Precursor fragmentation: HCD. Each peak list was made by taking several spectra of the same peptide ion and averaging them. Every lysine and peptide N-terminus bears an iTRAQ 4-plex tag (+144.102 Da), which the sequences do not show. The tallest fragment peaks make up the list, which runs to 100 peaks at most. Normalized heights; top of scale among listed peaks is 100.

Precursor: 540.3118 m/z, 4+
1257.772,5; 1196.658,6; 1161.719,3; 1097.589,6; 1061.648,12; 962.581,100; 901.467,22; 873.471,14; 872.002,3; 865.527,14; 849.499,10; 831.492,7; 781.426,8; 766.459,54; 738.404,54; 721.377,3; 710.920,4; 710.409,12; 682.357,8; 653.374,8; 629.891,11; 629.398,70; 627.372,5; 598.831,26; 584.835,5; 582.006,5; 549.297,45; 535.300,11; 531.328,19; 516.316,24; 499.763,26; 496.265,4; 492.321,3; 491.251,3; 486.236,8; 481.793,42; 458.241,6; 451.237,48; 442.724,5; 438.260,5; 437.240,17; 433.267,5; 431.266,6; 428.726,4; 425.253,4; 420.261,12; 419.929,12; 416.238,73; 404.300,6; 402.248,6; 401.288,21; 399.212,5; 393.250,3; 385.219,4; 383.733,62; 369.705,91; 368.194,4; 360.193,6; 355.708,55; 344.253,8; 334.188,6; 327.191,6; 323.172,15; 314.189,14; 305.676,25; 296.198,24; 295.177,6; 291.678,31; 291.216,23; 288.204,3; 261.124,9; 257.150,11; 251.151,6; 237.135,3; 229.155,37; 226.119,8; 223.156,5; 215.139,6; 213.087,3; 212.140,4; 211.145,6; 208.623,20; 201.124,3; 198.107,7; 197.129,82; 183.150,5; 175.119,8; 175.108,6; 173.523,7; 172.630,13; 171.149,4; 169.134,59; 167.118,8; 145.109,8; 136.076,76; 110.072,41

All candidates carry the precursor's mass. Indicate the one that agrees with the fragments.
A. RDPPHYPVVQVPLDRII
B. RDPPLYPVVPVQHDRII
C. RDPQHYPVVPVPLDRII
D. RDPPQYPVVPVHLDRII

D. Matched b and y ions by option: 9 for A, 11 for B, 8 for C and 28 for D.

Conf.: 0.99
Fragment assignments:
110.072: immonium H
136.076: immonium Y
145.109: cleaved tag
169.134: int. PV-CO
197.129: int. PV
208.623: b2 2+
213.087: int. DP
223.156: int. HL-CO
226.119: int. PQ
237.135: int. VH
251.151: int. HL
257.150: b3 2+
261.124: int. YP
296.198: int. PVV
305.676: b4 2+
323.172: int. PPQ
334.188: int. PVH
360.193: int. YPV
369.705: b5 2+
383.733: y6 2+
385.219: int. LDR
393.250: int. PVVP
399.212: b2-NH3
401.288: y3
416.238: b2
419.929: y11 3+
420.261: y11 3+ isotope
433.267: y7 2+
442.724: b6-NH3 2+
451.237: b6 2+
481.793: y8 2+
486.236: int. PPQY
491.251: b7-NH3 2+
492.321: int. PVVPV
496.265: b3-NH3
499.763: b7 2+
516.316: y4
531.328: y9 2+
549.297: b8 2+
598.831: b9 2+
629.398: y5
682.357: int. PPQYPV
710.409: a5
710.920: y12 2+
721.377: b5-NH3
738.404: b5
766.459: y6
865.527: y7
872.002: y15 2+
873.471: a6
901.467: b6
962.581: y8
1061.648: y9
1097.589: b8
1196.658: b9
1257.772: y11